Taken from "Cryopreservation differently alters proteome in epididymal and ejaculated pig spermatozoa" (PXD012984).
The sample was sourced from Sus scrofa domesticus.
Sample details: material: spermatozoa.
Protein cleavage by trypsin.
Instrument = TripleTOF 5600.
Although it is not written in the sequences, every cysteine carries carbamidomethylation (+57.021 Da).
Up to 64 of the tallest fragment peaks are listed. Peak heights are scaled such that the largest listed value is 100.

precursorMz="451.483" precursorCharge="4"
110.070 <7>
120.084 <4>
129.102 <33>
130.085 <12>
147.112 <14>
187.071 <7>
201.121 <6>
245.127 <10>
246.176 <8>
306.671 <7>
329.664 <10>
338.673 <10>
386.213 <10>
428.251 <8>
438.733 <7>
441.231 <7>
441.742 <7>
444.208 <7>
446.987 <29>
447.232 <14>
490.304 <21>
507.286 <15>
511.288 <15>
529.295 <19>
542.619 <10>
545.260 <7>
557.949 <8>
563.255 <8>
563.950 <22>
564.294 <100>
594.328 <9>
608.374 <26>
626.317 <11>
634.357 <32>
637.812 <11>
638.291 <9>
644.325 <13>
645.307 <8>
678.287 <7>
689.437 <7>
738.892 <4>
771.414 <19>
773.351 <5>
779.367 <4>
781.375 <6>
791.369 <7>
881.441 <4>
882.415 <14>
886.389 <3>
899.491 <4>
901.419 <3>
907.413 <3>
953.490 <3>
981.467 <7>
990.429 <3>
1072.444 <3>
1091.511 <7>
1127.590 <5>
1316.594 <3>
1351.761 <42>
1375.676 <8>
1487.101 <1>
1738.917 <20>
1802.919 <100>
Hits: {"LKGETM[+15.9949]DLQHGSPFVK": 0.99}
Modifications: oxidation on M6
Molecular formula: C79H127N21O25S
Matched intensity: 65%
Bond coverage: 12 of 15
From protein: L-lactate dehydrogenase (LDHAL6B, A0A0K0KW08)
Location: 107-122
Stretches of unproven order: G3-E4, G11-S12, P13-F14
Interpreted peaks: 147.112 (y1); 490.304 (y4); 634.357 (y6); 771.414 (y7); 386.213 (y7(2+)); 899.491 (y8); 1127.590 (y10); 564.294 (y10(2+)); 637.812 (y11(2+)); 1375.676 (y12); 781.375 (y14(2+)); 563.950 (y15(3+)); 428.251 (b4); 529.295 (b5); 338.673 (b6(2+)); 791.369 (b7); 779.367 (b14(2+)); 129.102 (y1-18); 130.085 (y1-17); 441.231 (y8-18(2+)); 511.288 (b5-18); 329.664 (b6-18(2+)); 773.351 (b7-18); 444.208 (b8-17(2+)); 446.987 (precursor-18(4+)); 447.232 (precursor-17(4+)); 1802.919 (precursor); 187.071 (internal GE); 245.127 (internal PF); 110.070 (imm. H)